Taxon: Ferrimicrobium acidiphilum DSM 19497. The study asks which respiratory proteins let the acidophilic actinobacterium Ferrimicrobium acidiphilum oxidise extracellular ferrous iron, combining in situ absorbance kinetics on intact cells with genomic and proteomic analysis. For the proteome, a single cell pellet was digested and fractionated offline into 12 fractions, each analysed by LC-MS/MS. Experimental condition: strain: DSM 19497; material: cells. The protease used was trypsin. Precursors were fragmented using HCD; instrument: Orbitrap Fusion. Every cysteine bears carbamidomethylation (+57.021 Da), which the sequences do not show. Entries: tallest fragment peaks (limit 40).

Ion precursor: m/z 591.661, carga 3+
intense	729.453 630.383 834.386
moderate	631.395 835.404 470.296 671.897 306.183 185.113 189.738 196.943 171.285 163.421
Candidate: FTVEELDPLVVDLVGK
P(correct): 0.60
Could also be: none close
Annotated peaks: 630.38 y6 | 729.45 y7 | 470.30 y9^2 | 834.39 b7